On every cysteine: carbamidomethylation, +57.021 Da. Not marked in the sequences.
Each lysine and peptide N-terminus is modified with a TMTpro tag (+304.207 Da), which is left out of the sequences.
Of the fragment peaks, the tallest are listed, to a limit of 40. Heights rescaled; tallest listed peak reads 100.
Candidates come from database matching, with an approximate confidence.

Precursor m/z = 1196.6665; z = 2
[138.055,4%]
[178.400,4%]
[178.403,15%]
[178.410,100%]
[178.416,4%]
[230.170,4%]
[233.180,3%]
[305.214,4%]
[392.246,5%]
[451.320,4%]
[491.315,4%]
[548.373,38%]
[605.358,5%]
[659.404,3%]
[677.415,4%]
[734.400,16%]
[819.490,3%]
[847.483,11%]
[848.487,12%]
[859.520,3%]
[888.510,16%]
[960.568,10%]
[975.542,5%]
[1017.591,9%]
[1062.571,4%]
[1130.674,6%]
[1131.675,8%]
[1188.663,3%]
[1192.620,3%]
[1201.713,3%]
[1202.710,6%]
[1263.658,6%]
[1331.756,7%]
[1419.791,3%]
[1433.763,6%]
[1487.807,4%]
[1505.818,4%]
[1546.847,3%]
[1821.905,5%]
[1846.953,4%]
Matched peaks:
451.320	y1
548.373	y2
677.415	y3
888.510	y5
975.542	y6
1062.571	y7
392.246	b1
491.315	b2
605.358	b3
734.400	b4
847.483	b5
960.568	b6
1017.591	b7
1130.674	b8
1201.713	b9
659.404	y3-H2O
819.490	a5
305.214	tag ion
1131.675	b8 M+1
Possible identities:
- SVNEILGLAESSPNEPK - firm
Modifications: only the fixed ones; Chemical formula: C92[13C]14H176N22[15N]4O35; Monoisotopic mass: 2391.3143 Da; Mass error: +1.8 ppm; Bonds covered: 15 of 16; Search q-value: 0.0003; Protein's organism: Homo sapiens; Observed mass: 2391.318 Da

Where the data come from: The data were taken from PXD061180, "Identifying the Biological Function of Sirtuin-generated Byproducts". This sample is of Homo sapiens origin. Conditions of this sample: strain: HCT116; material: cell lysate; extract: soluble fraction after 48-58 °C heat gradient; multiplexed treatments: water control, O-acetyl-ADP-ribose, ADP-ribose, nicotinamide, NAD, AMP (1 mM each). Digested with trypsin. MS2 spectra: HCD, acquired on Orbitrap Fusion Lumos.